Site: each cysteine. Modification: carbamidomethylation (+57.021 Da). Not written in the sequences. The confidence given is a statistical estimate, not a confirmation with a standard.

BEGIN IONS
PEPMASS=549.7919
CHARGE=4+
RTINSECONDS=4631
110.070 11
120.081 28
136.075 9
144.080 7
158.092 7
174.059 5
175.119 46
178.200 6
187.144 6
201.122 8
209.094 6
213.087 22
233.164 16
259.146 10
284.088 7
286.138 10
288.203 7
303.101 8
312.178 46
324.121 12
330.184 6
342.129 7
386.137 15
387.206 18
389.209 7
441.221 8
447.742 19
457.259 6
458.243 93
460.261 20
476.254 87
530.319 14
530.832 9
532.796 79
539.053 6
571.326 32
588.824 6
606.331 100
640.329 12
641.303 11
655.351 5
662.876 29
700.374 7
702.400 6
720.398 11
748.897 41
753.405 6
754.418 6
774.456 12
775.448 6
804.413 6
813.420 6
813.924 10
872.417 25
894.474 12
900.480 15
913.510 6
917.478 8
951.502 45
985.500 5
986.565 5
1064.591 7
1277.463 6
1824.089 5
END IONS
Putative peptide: [Dimethyl]-VMAGALEGDLFIGPK[Dimethyl]AEEHR
Probability correct: 45%
Runners-up: [Dimethyl]-VMAGALEGDIFIGPK[Dimethyl]AEEHR, 45%
What each peak is under the best match: {"Imm-H": 110.070, "Imm-F": 120.081, "y1-NH3+": 158.092, "y1+": 175.119, "b2+": 259.146, "int. GDL": 286.138, "y2+": 312.178, "b3+": 330.184, "b4+": 387.206, "y3+": 441.221, "y7++": 447.742, "b5+": 458.243, "y8++": 476.254, "y9++": 532.796, "b6+": 571.326, "y10++": 606.331, "y5+": 641.303, "y11++": 662.876, "b7+": 700.374, "y13++": 748.897, "y14-H2O++": 804.413, "y14++": 813.420, "y14++ iso1": 813.924, "b9+": 872.417, "y7+": 894.474, "y8+": 951.502, "b10+": 985.500, "y9+": 1064.591}

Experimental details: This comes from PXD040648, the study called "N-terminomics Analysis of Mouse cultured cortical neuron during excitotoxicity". The analysed material came from Mus musculus. Conditions of this sample: strain: C57BL/6; material: primary cortical neurons (embryonic, 7 days in vitro); medium: neurobasal medium with B27; extract: N-terminal peptide enrichment (TAILS); fraction: fraction 2. Protease for the digest: trypsin. Setup: LTQ Orbitrap, HCD.